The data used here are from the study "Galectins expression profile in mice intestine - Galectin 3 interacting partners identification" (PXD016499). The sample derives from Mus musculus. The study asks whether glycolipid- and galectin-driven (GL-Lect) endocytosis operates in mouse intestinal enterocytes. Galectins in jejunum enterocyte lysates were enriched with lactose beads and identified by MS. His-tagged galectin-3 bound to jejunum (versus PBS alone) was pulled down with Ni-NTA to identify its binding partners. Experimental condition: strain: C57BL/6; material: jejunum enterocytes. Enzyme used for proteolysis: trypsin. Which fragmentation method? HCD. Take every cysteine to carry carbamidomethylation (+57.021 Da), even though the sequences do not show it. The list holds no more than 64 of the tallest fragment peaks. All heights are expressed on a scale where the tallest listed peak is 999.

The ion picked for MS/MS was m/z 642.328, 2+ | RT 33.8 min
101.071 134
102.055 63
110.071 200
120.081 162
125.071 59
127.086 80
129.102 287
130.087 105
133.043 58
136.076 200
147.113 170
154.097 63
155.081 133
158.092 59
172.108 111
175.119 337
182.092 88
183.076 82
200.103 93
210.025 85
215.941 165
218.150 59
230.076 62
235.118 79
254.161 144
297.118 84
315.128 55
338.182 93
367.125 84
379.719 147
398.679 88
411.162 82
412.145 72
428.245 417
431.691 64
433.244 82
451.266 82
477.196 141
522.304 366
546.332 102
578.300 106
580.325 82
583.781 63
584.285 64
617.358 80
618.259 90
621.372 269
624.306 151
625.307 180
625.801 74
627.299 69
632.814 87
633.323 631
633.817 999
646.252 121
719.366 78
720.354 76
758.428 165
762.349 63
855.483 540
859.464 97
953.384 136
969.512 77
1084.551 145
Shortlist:
#1 QADNPHVALYR: 99%
Mods: none
Formula: C56H86N18O17
Calculated mass: 1282.6418 Da
Explained intensity: 62%
Backbone bonds with an ion: 10 of 10
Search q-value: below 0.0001
Species: Mus musculus
Peak identities:
175.119  y_1
338.182  y_2
451.266  y_3
522.304  y_4
621.372  y_5
758.428  y_6
379.719  y_6^2+
855.483  y_7
428.245  y_7^2+
1084.551  y_9
578.300  y_10^2+
200.103  b_2
315.128  b_3
762.349  b_7
158.092  y_1-NH3
182.092  b_2-H2O
183.076  b_2-NH3
297.118  b_3-H2O
411.162  b_4-H2O
412.145  b_4-NH3
646.252  b_6-NH3
101.071  a_1
172.108  a_2
633.323  parent-H2O^2+
633.817  parent-NH3^2+
230.076  int. DN
235.118  int. PH
110.071  imm H
136.076  imm Y
Probable co-eluting peptide: RPHGDTCEINQALGSAAK, 3+, precursor 642.32. Ions: y_1 147.113, y_2 218.150, b_2 254.161, y_5 433.244, y_7 617.358, y_9 859.464, b_8 953.384